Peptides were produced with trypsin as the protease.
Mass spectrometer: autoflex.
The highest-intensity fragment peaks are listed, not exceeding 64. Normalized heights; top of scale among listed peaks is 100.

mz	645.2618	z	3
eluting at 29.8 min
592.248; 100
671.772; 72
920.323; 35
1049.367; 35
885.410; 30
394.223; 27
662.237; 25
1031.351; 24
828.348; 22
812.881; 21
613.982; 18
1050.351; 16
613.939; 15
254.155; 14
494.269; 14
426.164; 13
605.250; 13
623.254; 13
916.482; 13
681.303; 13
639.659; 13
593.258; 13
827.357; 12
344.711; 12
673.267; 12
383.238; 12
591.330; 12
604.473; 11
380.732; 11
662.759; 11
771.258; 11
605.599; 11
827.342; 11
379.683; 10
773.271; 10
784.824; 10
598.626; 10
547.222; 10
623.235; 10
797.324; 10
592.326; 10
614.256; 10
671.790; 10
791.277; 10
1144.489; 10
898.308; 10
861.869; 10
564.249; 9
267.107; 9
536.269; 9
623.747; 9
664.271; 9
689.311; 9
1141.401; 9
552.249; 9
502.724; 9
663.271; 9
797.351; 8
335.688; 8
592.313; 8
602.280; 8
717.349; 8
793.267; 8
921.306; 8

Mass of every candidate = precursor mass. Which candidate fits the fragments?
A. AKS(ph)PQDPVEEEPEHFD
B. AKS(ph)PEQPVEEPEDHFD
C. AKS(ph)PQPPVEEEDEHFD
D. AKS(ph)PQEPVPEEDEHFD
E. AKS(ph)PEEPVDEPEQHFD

C. Matched b and y ions stand at 5 for A, 3 for B, 11 for C, 7 for D and 1 for E.

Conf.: firm, 99%
Matched peaks:
  592.248 b5
  671.772 y11++
  920.323 y7
  1049.367 y8
  885.410 b8
  394.223 b8-H3PO4++
  662.237 y5
  1031.351 y8-H2O
  494.269 b5-H3PO4
  623.254 y10++
  916.482 b9-H3PO4
  681.303 PPVEEE internal
  591.330 b6-H3PO4
  662.759 y11-H2O++
  827.342 b14++
  773.271 y6-H2O
  547.222 y4
  614.256 y10-H2O++
  791.277 y6
  564.249 a5
  267.107 EH internal
  689.311 b6